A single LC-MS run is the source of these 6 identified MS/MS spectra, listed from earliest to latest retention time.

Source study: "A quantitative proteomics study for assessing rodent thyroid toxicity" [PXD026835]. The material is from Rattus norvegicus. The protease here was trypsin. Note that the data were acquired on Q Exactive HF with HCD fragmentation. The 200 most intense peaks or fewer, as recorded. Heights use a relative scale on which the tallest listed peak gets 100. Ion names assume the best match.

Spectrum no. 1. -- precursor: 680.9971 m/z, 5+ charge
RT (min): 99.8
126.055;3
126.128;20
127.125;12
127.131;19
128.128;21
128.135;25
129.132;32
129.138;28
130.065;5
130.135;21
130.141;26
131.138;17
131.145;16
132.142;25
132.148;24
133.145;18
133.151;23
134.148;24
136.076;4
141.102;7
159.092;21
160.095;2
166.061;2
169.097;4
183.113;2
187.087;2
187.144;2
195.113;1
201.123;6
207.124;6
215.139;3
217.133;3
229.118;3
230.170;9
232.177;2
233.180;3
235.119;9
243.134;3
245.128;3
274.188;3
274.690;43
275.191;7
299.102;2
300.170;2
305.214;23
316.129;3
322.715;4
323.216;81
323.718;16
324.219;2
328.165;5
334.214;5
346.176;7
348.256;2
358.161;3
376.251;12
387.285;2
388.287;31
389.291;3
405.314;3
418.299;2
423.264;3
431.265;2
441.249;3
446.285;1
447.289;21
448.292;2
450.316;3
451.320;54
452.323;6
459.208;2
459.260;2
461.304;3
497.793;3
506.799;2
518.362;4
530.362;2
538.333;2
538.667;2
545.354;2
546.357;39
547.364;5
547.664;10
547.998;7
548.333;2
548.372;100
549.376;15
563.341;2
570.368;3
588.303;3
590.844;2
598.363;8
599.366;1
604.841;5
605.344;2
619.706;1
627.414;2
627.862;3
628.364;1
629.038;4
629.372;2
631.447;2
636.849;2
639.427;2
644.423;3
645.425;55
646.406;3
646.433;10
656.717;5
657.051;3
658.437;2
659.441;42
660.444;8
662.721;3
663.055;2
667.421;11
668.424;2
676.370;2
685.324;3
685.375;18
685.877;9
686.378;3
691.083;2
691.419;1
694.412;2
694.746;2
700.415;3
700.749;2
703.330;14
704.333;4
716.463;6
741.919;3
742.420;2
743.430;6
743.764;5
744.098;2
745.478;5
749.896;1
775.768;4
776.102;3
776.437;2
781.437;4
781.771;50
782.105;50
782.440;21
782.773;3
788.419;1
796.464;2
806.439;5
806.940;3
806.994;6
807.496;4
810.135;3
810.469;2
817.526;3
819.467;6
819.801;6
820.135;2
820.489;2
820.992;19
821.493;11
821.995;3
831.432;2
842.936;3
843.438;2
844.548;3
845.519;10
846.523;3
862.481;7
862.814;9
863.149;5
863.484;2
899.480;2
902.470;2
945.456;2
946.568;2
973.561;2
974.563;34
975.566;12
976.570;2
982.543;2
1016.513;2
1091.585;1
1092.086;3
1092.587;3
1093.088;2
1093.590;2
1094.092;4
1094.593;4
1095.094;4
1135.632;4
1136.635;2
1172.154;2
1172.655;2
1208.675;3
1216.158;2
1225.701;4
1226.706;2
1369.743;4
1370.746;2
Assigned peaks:
y1+	451.320
y2+	548.372
y2++	274.690
y3+	645.425
y3++	323.216
y4+	716.463
b1+	376.251
b2+	447.289
b3+	546.357
b4+	659.441
b5+	845.519
b6+	974.563
b8+	1208.675
b8++	604.841
b9++	820.992
b9+++	547.664
b11+++	629.038
b12+++	662.721
b13+++	700.415
b14+++	743.430
b15++	1172.154
b15+++	781.771
b16+++	819.467
b17+++	862.481
y2-H2O+	530.362
y3-H2O+	627.414
a1+	348.256
a3+	518.362
a4+	631.447
a5+	817.526
a6+	946.568
internal AP-CO	141.102
internal AP	169.097
internal TI-CO	187.144
internal PP	195.113
internal DI-CO	201.123
internal PH-CO	207.124
internal TI	215.139
internal PF-CO	217.133
internal DI	229.118
internal PH	235.119
internal IE	243.134
internal PF	245.128
internal LW	300.170
internal WE	316.129
internal PFT-H2O	328.165
internal PFT	346.176
internal IED	358.161
internal TIED	459.208
internal PFTI	459.260
internal HK[+304.2071]	570.368
internal PFTIE	588.303
internal PHK[+304.2071]	667.421
internal PFTIED	703.330
internal EPHK[+304.2071]	796.464
Imm-W	159.092
cleaved tag	305.214
reporter	126.128
reporter	127.125
reporter	127.131
reporter	128.128
reporter	128.135
reporter	129.132
reporter	129.138
reporter	130.135
reporter	130.141
reporter	131.138
reporter	131.145
reporter	132.142
reporter	132.148
reporter	133.145
reporter	133.151
reporter	134.148
Imm-W isotope	160.095
y2++ isotope	275.191
y3++ isotope	323.718
y3++ 2nd isotope	324.219
b2+ isotope	448.292
y1+ isotope	452.323
b3+ isotope	547.364
b9+++ isotope	547.998
b9+++ 2nd isotope	548.333
y2+ isotope	549.376
b8++ isotope	605.344
b11+++ isotope	629.372
y3+ isotope	646.433
b4+ isotope	660.444
b12+++ isotope	663.055
internal PHK[+304.2071] isotope	668.424
b13+++ isotope	700.749
internal PFTIED isotope	704.333
b14+++ isotope	743.764
b14+++ 2nd isotope	744.098
b15+++ isotope	782.105
b15+++ 2nd isotope	782.440
b15+++ 3rd isotope	782.773
b16+++ isotope	819.801
b16+++ 2nd isotope	820.135
b9++ isotope	821.493
b9++ 2nd isotope	821.995
b5+ isotope	846.523
b17+++ isotope	862.814
b17+++ 2nd isotope	863.149
b17+++ 3rd isotope	863.484
b6+ isotope	975.566
b6+ 2nd isotope	976.570
b15++ isotope	1172.655
Suggested sequence: [+304.2071]-AAVLWEPHK[+304.2071]PFTIEDIEVAPPK[+304.2071] isolated at M+1
Reliability: very high, 99%
Calculated mass: 3398.9424 Da

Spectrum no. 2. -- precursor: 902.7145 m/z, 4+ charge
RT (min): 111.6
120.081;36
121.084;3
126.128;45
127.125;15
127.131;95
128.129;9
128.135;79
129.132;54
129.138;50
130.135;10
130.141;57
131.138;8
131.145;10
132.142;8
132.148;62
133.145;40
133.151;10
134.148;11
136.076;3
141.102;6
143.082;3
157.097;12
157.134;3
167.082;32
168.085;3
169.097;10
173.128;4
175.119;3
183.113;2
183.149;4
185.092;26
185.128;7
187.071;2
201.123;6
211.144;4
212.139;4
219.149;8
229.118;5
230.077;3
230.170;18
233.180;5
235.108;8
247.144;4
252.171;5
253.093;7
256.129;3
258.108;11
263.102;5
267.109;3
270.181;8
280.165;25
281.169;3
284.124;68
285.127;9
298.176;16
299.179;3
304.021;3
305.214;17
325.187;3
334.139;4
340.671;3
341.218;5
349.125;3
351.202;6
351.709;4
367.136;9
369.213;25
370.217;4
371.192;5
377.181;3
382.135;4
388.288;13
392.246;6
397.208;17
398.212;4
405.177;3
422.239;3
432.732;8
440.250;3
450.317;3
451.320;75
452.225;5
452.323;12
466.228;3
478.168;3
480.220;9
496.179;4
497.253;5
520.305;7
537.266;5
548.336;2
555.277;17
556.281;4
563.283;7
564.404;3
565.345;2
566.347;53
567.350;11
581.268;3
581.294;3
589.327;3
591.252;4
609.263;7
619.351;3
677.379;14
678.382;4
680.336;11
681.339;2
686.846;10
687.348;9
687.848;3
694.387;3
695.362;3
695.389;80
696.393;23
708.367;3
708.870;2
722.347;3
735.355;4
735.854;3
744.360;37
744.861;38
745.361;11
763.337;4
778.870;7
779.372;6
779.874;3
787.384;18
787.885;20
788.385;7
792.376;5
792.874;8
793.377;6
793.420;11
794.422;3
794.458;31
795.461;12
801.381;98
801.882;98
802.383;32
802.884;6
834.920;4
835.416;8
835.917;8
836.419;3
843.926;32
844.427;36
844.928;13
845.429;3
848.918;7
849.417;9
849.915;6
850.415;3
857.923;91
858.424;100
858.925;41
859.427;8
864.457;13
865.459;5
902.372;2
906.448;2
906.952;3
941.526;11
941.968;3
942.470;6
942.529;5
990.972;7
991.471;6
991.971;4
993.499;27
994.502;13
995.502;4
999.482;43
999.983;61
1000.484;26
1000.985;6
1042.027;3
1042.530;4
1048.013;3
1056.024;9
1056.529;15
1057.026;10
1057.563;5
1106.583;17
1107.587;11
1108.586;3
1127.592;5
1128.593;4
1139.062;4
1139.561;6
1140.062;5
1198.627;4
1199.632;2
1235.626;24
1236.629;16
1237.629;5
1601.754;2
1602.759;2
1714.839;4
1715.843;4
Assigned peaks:
y1+	451.320
y2+	566.347
y3+	695.389
y4+	794.458
y5+	941.526
y7+	1127.592
y8+	1198.627
b1+	392.246
b2+	520.305
b3+	680.336
b4+	793.420
b5+	864.457
b6+	993.499
b7+	1106.583
b8+	1235.626
b9++	686.846
b10++	744.360
b11+	1601.754
b11++	801.381
b12+	1714.839
b12++	857.923
b13++	906.448
b14++	941.968
b15++	999.482
b16++	1056.024
y2-H2O+	548.336
y3-H2O+	677.379
b10-H2O++	735.355
b11-H2O++	792.376
b11-NH3++	792.874
b12-H2O++	848.918
b12-NH3++	849.417
b15-NH3++	990.972
b18-H2O++	1139.062
b18-NH3++	1139.561
internal PA-CO	141.102
internal AA	143.082
internal PS-CO	157.097
internal LA-CO	157.134
internal PS-H2O	167.082
internal PA	169.097
internal SI-CO	173.128
internal SI-H2O	183.113
internal IP-CO	183.149
internal PS	185.092
internal LA	185.128
internal AD	187.071
internal SI	201.123
internal IP	211.144
internal FV-CO	219.149
internal DL	229.118
internal DN	230.077
internal DF-CO	235.108
internal FV	247.144
internal HD	253.093
internal AAD	258.108
internal DF	263.102
internal EH	267.109
internal LPS-H2O	280.165
internal PAD	284.124
internal LPS	298.176
internal NIP	325.187
internal ADF	334.139
internal HDN	367.136
internal PSIA	369.213
internal IAAD	371.192
internal EHD	382.135
internal IPAD	397.208
internal AADF	405.177
internal PSIAA	440.250
internal HDNI	480.220
internal EHDN	496.179
internal PSIAAD	555.277
internal PADLPS	581.294
Imm-F	120.081
cleaved tag	305.214
reporter	126.128
reporter	127.125
reporter	127.131
reporter	128.129
reporter	128.135
reporter	129.132
reporter	129.138
reporter	130.135
reporter	130.141
reporter	131.138
reporter	131.145
reporter	132.142
reporter	132.148
reporter	133.145
reporter	133.151
reporter	134.148
Imm-F isotope	121.084
internal PS-H2O isotope	168.085
internal LPS-H2O isotope	281.169
internal PAD isotope	285.127
internal LPS isotope	299.179
internal PSIA isotope	370.217
internal IPAD isotope	398.212
y1+ isotope	452.323
internal PSIAAD isotope	556.281
y2+ isotope	567.350
y3-H2O+ isotope	678.382
b3+ isotope	681.339
b9++ isotope	687.348
b9++ 2nd isotope	687.848
y3+ isotope	696.393
b10-H2O++ isotope	735.854
b10++ isotope	744.861
b10++ 2nd isotope	745.361
b11-NH3++ isotope	793.377
b4+ isotope	794.422
y4+ isotope	795.461
b11++ isotope	801.882
b11++ 2nd isotope	802.383
b11++ 3rd isotope	802.884
b12-NH3++ isotope	849.915
b12-NH3++ 2nd isotope	850.415
b12++ isotope	858.424
b12++ 2nd isotope	858.925
b12++ 3rd isotope	859.427
b5+ isotope	865.459
b13++ isotope	906.952
b14++ isotope	942.470
y5+ isotope	942.529
b15-NH3++ isotope	991.471
b15-NH3++ 2nd isotope	991.971
b6+ isotope	994.502
b6+ 2nd isotope	995.502
b15++ isotope	999.983
b15++ 2nd isotope	1000.484
b15++ 3rd isotope	1000.985
b16++ isotope	1056.529
b16++ 2nd isotope	1057.026
b7+ isotope	1107.587
b7+ 2nd isotope	1108.586
y7+ isotope	1128.593
b18-NH3++ isotope	1140.062
y8+ isotope	1199.632
b8+ isotope	1236.629
b8+ 2nd isotope	1237.629
b11+ isotope	1602.759
b12+ isotope	1715.843
Suggested sequence: [+304.2071]-SQC[+57.0215]LAEIEHDNIPADLPSIAADFVEDK[+304.2071] isolated at M+2
Reliability: very high, 99%
Calculated mass: 3604.8216 Da; From protein: Albumin (Alb, P02770); Protein positions: 311-337

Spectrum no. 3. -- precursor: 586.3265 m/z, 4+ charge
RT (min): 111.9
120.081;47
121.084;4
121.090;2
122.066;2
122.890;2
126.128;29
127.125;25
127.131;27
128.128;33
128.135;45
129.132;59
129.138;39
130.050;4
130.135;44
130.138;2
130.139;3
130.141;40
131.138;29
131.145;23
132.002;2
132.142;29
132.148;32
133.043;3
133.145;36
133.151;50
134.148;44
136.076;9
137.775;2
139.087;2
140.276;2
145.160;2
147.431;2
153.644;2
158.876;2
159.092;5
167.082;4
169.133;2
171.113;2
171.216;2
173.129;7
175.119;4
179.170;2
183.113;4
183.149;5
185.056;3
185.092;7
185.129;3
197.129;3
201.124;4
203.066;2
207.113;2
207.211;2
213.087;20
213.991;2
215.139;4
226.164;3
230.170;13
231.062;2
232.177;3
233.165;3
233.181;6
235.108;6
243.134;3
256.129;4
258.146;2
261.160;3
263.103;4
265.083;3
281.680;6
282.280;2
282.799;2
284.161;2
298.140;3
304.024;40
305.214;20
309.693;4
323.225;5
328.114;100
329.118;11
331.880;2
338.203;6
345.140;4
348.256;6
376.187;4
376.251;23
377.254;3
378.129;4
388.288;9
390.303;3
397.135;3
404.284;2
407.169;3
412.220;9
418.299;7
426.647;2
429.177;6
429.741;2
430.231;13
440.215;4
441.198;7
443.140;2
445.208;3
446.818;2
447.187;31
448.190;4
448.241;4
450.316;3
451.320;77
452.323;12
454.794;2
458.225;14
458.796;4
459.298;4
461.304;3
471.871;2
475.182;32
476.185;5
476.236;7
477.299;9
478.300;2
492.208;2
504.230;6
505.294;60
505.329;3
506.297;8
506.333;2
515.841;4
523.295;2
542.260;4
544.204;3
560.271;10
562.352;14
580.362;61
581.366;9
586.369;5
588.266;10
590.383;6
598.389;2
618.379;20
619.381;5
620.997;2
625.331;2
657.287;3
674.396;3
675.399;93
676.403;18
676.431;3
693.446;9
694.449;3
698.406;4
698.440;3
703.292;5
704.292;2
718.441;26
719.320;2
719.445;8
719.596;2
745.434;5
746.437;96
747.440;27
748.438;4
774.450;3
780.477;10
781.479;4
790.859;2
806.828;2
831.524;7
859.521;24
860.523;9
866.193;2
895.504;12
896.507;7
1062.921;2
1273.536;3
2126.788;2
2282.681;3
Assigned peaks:
y1+	451.320
y1++	226.164
y2+	580.362
y3+	693.446
y4+	780.477
y5+	895.504
b1+	376.251
b2+	505.294
b3+	618.379
b4+	675.399
b5+	746.437
b6+	859.521
y2-H2O+	562.352
y2-H2O++	281.680
a1+	348.256
a2+	477.299
a3+	590.383
a5+	718.441
a6+	831.524
internal LG	171.113
internal SL-CO	173.129
internal SL-H2O	183.113
internal DS-H2O	185.056
internal PD-CO	185.092
internal AL	185.129
internal SL	201.124
internal DS	203.066
internal PD	213.087
internal EL-CO	215.139
internal DD	231.062
internal FI-CO	233.165
internal DF-CO	235.108
internal EL	243.134
internal FI	261.160
internal DF	263.103
internal PDD	328.114
internal DFI	376.187
internal DDF	378.129
internal LPDD	441.198
internal PDDF	475.182
internal PDDFI	588.266
internal PDDFID	703.292
Imm-F	120.081
cleaved tag	305.214
reporter	126.128
reporter	127.125
reporter	127.131
reporter	128.128
reporter	128.135
reporter	129.132
reporter	129.138
reporter	130.135
reporter	130.138
reporter	130.139
reporter	130.141
reporter	131.138
reporter	131.145
reporter	132.142
reporter	132.148
reporter	133.145
reporter	133.151
reporter	134.148
Imm-F isotope	121.084
internal PDD isotope	329.118
b1+ isotope	377.254
y1+ isotope	452.323
internal PDDF isotope	476.185
a2+ isotope	478.300
b2+ isotope	506.297
y2+ isotope	581.366
b3+ isotope	619.381
b4+ isotope	676.403
y3+ isotope	694.449
internal PDDFID isotope	704.292
a5+ isotope	719.445
b5+ isotope	747.440
b5+ 2nd isotope	748.438
y4+ isotope	781.479
b6+ isotope	860.523
y5+ isotope	896.507
Suggested sequence: [+304.2071]-AELGALPDDFIDSLEK[+304.2071] isolated at M+1
Reliability: very high, 99%
Calculated mass: 2340.2710 Da; From protein: Neurolysin, mitochondrial (Nln, P42676); Protein positions: 218-233

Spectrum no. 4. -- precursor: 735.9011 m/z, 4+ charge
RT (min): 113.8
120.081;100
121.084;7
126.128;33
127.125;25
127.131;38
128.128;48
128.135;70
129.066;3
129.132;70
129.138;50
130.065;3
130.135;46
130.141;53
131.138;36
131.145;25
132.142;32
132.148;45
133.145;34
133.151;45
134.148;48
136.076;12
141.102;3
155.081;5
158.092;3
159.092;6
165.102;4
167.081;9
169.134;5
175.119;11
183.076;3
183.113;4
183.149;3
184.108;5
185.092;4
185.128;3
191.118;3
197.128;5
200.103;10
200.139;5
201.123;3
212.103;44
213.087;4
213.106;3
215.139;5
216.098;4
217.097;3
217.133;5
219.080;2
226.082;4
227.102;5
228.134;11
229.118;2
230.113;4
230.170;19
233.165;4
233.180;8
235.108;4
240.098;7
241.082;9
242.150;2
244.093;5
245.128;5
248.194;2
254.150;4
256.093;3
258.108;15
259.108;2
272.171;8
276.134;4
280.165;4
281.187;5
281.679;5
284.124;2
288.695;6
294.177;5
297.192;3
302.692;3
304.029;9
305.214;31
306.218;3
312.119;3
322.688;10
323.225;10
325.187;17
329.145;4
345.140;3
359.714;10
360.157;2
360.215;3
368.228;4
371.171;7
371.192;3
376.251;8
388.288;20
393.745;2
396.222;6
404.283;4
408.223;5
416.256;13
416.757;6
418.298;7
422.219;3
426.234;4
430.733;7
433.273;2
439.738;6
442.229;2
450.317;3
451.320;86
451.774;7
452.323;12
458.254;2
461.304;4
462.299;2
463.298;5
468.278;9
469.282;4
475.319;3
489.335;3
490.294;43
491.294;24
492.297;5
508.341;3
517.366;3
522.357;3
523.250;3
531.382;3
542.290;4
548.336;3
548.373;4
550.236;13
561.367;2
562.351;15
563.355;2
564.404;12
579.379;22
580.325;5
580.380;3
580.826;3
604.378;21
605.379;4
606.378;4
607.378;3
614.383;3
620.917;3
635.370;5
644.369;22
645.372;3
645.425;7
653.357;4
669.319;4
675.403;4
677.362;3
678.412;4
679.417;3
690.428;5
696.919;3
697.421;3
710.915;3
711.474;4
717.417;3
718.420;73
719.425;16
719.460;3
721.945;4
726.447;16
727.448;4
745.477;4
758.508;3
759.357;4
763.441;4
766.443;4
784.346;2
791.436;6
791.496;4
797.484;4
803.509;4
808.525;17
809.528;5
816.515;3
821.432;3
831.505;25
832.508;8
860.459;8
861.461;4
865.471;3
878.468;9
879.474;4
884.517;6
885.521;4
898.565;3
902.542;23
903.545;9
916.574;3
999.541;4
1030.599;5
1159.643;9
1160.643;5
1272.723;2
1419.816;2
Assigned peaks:
y1+	451.320
y2+	579.379
y3+	726.447
y4+	797.484
y5+	884.517
y6+	999.541
b2+	604.378
b3+	718.420
b4+	831.505
b5+	902.542
b6+	1030.599
b7+	1159.643
b8+	1272.723
y2-H2O+	561.367
y2-NH3+	562.351
y2-NH3++	281.679
a1+	463.298
a3+	690.428
a4+	803.509
internal LPN	325.187
internal AQE	329.145
internal TNE	345.140
internal QEL	371.192
internal PNIT	426.234
internal LAQE	442.229
internal PNITNE	669.319
Imm-F	120.081
Imm-W	159.092
cleaved tag	305.214
reporter	126.128
reporter	127.125
reporter	127.131
reporter	128.128
reporter	128.135
reporter	129.132
reporter	129.138
reporter	130.135
reporter	130.141
reporter	131.138
reporter	131.145
reporter	132.142
reporter	132.148
reporter	133.145
reporter	133.151
reporter	134.148
Imm-F isotope	121.084
cleaved tag isotope	306.218
y1+ isotope	452.323
y2-NH3+ isotope	563.355
y2+ isotope	580.380
b2+ isotope	605.379
b3+ isotope	719.425
y3+ isotope	727.448
b4+ isotope	832.508
y5+ isotope	885.521
b5+ isotope	903.545
b7+ isotope	1160.643
Suggested sequence: [+304.2071]-WLNLAQELPNITNEDSAFQK[+304.2071] isolated at M+1
Reliability: very high, 98%
Calculated mass: 2938.5686 Da; From protein: Regulator of microtubule dynamics protein 3 (Rmdn3, Q66H15); Protein positions: 441-460

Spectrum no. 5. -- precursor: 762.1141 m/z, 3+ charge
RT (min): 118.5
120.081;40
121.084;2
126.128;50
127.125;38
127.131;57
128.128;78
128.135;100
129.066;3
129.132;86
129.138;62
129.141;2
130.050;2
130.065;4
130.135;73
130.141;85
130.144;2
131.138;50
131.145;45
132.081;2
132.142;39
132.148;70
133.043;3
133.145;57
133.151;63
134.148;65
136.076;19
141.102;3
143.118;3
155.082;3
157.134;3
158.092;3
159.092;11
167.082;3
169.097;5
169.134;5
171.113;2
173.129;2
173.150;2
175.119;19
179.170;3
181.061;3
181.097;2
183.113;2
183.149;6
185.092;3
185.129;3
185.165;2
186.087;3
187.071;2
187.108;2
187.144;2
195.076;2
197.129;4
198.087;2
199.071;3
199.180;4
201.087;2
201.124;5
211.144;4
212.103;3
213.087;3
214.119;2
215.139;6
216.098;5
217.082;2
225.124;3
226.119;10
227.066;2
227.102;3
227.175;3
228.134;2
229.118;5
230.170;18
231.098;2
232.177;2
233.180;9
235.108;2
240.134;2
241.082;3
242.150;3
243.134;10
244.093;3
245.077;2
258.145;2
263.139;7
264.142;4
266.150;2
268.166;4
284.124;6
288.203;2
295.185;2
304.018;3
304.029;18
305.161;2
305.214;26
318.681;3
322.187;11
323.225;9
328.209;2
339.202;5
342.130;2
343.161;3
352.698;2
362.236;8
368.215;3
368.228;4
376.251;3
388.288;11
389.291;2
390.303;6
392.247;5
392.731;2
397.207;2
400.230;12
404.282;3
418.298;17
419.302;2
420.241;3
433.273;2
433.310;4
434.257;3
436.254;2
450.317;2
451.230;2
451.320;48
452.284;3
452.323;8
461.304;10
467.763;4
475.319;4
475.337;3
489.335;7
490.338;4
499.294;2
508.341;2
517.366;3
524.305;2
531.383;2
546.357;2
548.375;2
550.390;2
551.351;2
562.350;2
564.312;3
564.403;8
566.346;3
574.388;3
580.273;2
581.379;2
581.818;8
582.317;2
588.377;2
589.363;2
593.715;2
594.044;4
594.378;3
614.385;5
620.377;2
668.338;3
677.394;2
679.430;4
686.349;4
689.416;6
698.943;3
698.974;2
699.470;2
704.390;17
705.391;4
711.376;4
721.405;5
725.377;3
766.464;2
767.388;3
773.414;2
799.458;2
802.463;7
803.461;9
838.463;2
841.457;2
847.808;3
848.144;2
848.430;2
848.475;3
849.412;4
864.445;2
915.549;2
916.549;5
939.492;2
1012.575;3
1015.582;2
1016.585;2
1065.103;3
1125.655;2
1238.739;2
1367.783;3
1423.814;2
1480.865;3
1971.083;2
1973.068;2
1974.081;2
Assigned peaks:
y1+	175.119
y2+	322.187
y3+	451.230
y3++	226.119
y4+	580.273
y5+	1012.575
y6+	1125.655
y7+	1238.739
y8+	1367.783
y9+	1480.865
b1+	362.236
b2+	461.304
b3+	589.363
b4+	704.390
b5+	803.461
b6+	916.549
y1-NH3+	158.092
y2-NH3+	305.161
a2+	433.310
internal VQD	343.161
internal K[+304.2071]EEF	838.463
Imm-F	120.081
cleaved tag	305.214
reporter	126.128
reporter	127.125
reporter	127.131
reporter	128.128
reporter	128.135
reporter	129.132
reporter	129.138
reporter	129.141
reporter	130.135
reporter	130.141
reporter	130.144
reporter	131.138
reporter	131.145
reporter	132.142
reporter	132.148
reporter	133.145
reporter	133.151
reporter	134.148
Imm-F isotope	121.084
b4+ isotope	705.391
Suggested sequence: [+304.2071]-GVQDVLEILK[+304.2071]EEFR isolated at M+1
Reliability: very high, 99%
Calculated mass: 2282.3131 Da; From protein: 2-Hydroxyacid oxidase 1 (Hao1, B0BNF9); Protein positions: 328-341

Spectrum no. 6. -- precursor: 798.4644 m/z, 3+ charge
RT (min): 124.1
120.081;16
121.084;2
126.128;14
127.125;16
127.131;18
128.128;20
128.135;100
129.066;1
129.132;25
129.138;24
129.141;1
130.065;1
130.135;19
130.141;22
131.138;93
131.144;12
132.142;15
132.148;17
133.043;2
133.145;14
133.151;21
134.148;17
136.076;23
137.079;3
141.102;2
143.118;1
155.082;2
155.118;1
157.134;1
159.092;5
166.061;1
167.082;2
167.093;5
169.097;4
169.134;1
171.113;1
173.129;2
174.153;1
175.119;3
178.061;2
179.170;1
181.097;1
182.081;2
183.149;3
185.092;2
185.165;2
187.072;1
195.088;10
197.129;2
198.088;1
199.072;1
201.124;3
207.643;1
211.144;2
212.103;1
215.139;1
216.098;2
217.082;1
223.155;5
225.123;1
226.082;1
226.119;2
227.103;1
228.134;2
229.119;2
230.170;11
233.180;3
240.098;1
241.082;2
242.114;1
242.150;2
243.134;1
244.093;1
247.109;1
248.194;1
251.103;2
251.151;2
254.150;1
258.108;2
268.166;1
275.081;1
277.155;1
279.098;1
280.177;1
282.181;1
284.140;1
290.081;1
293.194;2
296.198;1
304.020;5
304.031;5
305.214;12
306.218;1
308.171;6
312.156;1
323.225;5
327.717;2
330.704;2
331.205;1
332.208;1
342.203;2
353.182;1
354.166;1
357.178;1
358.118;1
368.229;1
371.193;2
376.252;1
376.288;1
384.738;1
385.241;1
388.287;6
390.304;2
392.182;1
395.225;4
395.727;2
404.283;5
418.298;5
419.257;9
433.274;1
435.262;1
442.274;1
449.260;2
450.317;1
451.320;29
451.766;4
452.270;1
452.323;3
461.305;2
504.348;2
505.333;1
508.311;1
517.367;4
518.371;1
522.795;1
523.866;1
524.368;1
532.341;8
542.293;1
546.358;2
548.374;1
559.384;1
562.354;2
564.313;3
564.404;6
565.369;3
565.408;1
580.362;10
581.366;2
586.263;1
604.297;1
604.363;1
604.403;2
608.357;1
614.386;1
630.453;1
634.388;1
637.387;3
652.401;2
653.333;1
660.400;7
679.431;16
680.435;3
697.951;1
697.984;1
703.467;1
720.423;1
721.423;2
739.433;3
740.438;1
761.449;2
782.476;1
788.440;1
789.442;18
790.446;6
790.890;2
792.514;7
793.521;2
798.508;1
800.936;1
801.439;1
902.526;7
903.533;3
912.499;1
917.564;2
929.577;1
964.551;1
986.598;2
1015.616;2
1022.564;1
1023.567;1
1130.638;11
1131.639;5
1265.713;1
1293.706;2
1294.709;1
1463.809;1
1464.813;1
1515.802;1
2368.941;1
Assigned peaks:
y1+	451.320
y2+	580.362
y3+	679.431
y4+	792.514
y5+	929.577
y6+	986.598
b1+	419.257
b2+	532.341
b3+	660.400
b4+	789.442
b5+	902.526
b6+	1015.616
b7+	1130.638
b8+	1293.706
b10+	1463.809
b11++	800.936
y2-H2O+	562.354
a2+	504.348
a4+	761.449
a8+	1265.713
internal IGH	308.171
internal ILD	342.203
internal LQE-H2O	353.182
internal LQE	371.193
internal LDY	392.182
Imm-Y	136.076
cleaved tag	305.214
reporter	126.128
reporter	127.125
reporter	127.131
reporter	128.128
reporter	128.135
reporter	129.132
reporter	129.138
reporter	129.141
reporter	130.135
reporter	130.141
reporter	131.138
reporter	131.144
reporter	132.142
reporter	132.148
reporter	133.145
reporter	133.151
reporter	134.148
Imm-Y isotope	137.079
cleaved tag isotope	306.218
y1+ isotope	452.323
y2+ isotope	581.366
y3+ isotope	680.435
b4+ isotope	790.446
y4+ isotope	793.521
b11++ isotope	801.439
b5+ isotope	903.533
b7+ isotope	1131.639
b8+ isotope	1294.709
b10+ isotope	1464.813
Suggested sequence: [+304.2071]-NLQEILDYIGHIVEK[+304.2071] isolated at M+1
Reliability: very high, 99%
Calculated mass: 2391.3659 Da